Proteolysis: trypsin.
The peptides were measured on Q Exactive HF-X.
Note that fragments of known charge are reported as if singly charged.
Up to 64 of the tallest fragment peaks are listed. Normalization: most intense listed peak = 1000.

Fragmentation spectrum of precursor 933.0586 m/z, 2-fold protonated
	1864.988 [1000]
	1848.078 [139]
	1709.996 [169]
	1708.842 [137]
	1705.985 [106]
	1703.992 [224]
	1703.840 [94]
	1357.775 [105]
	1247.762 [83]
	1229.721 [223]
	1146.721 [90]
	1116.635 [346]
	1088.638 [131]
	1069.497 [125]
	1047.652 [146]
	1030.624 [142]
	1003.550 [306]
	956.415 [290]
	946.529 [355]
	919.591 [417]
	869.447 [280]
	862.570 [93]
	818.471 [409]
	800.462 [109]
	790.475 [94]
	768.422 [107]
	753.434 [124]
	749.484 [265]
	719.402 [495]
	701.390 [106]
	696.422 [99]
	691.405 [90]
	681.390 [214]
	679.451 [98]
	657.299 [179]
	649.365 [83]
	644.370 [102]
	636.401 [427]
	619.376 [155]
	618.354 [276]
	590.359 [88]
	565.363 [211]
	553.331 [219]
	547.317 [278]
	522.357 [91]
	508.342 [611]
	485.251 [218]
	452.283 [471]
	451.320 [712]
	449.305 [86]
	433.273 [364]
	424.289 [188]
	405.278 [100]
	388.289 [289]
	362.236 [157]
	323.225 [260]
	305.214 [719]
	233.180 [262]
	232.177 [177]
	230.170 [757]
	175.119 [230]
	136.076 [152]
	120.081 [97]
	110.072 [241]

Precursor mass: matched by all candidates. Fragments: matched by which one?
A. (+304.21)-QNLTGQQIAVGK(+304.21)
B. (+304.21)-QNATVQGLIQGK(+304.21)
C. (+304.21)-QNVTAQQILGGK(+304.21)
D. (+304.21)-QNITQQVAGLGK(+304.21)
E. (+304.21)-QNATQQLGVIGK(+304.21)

(+304.21)-QNATVQGLIQGK(+304.21), listed as B. Per candidate, the matched b and y ions number 9 for A, 19 for B, 10 for C, 7 for D and 9 for E.

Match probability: 99%
Annotation:
m/z 305.214: whole tag
m/z 405.278: a1
m/z 433.273: b1
m/z 451.320: y1
m/z 508.342: y2
m/z 547.317: b2
m/z 590.359: a3
m/z 618.354: b3
m/z 619.376: y3-NH3
m/z 636.401: y3
m/z 691.405: a4
m/z 701.390: b4-H2O
m/z 719.402: b4
m/z 749.484: y4
m/z 790.475: a5
m/z 800.462: b5-H2O
m/z 818.471: b5
m/z 862.570: y5
m/z 919.591: y6
m/z 946.529: b6
m/z 1003.550: b7
m/z 1030.624: y7-NH3
m/z 1047.652: y7
m/z 1088.638: a8
m/z 1116.635: b8
m/z 1146.721: y8
m/z 1229.721: b9
m/z 1247.762: y9
m/z 1357.775: b10